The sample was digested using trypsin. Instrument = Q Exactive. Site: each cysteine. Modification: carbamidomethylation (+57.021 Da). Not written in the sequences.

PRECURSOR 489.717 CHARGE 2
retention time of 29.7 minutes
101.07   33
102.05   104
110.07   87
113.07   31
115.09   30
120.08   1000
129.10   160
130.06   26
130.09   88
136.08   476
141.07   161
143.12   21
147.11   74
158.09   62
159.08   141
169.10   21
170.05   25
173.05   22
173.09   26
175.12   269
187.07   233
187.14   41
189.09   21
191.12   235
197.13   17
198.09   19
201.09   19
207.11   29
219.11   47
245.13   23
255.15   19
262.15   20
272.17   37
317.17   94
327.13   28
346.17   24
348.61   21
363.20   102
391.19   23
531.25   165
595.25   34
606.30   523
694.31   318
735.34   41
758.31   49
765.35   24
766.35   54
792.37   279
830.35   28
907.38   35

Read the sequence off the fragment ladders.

Given a precursor m/z of 489.717 and a charge of 2+, the neutral mass equals 977.419 Da.

y ions, from the C-terminus, starting at water plus a proton (19.018):
y1 175.12: +156.10 = R
y2 262.15: +87.03 = S
y3 363.20: +101.05 = T
y5 606.30: +243.10 = a gap that could be D + Q, or E + N, or G + W
y6 735.34: +129.04 = E
y7 792.37: +57.03 = G
y8 907.38: +115.01 = D
MH+ exceeds the last y ion by 71.05, corresponding to A

From these steps alone: ADGE{243.10}TSR.

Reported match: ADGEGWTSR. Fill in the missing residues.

GW accounts for the 243.10 gap (calc. 243.101).
Total: 977.420 Da calculated, 977.419 Da from the precursor.

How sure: confident, 99%
Peak assignments: y1 +R (175.12), y2 +S (262.15), y3 +T (363.20), y5 +GW (606.30), y6 +E (735.34), y7 +G (792.37), y8 +D (907.38), b2 +AD (187.07), y1-NH3 (158.09), y2-NH3 (245.13), y3-NH3 (346.17), a2 (159.08), imm(E) (102.05)